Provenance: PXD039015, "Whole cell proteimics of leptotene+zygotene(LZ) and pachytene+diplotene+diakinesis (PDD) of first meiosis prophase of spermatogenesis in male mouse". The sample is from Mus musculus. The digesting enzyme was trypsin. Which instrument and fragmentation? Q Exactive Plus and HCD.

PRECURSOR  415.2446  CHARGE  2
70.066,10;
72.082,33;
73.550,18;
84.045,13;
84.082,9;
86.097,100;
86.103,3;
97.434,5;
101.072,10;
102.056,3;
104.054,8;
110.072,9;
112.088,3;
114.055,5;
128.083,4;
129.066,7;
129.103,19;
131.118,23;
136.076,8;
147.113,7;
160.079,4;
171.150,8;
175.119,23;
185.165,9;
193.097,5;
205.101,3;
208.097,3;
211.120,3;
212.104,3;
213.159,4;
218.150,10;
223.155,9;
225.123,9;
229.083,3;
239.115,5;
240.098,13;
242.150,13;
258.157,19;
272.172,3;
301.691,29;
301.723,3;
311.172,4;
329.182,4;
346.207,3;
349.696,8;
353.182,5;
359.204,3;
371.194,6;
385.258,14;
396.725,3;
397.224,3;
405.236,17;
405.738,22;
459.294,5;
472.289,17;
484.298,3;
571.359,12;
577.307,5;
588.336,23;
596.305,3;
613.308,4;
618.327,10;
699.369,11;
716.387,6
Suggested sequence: LQELQAK
Est. probability: 0.70
Not ruled out: LQEIQAK [0.25]
The I/L forms fit the peaks equally well.
Fragment annotation (best match): 84.045 = imm E-H2O; 84.082 = imm K-NH3; 86.097 = imm L/I; 101.072 = imm Q; 102.056 = imm E; 129.103 = y1-H2O; 147.113 = y1; 218.150 = y2; 225.123 = b2-NH3; 242.150 = b2; 329.182 = y3-NH3; 346.207 = y3; 349.696 = y6-H2O^2+; 353.182 = b3-H2O; 371.194 = b3; 459.294 = y4; 588.336 = y5; 699.369 = y6-NH3; 716.387 = y6